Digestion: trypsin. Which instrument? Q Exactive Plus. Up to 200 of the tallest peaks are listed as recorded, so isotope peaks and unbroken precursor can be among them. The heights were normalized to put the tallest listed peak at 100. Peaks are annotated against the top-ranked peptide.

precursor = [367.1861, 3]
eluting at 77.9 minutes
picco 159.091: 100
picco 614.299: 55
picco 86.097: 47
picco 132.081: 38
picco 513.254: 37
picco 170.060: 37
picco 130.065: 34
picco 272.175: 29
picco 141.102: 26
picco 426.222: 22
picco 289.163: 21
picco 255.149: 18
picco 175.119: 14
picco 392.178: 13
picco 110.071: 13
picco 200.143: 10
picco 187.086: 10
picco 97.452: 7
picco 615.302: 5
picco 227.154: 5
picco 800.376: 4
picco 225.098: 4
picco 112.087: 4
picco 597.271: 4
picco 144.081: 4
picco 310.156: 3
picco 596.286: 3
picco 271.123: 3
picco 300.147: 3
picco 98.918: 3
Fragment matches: 86.097 [L/I immonium]; 110.071 [H immonium]; 112.087 [R-NH3 immonium]; 159.091 [W immonium]; 175.119 [y1]; 225.098 [internal-SH]; 272.175 [a2]; 289.163 [y2]; 392.178 [y6-NH3^2]; 426.222 [y3]; 513.254 [y4]; 596.286 [y5-H2O]; 597.271 [y5-NH3]; 614.299 [y5]; 615.302 [y5 isotope]; 800.376 [y6]
Likeliest peptide: WLWTSHNR, firm
Modified residues: none
Elemental formula: C51H70N16O12
Calculated mass: 1098.5359 Da
Share of listed intensity explained: 65%
Cleavages seen: 6 of 7
Specificity: one end was not made by the enzyme
Residues the ladder does not order: W1-L2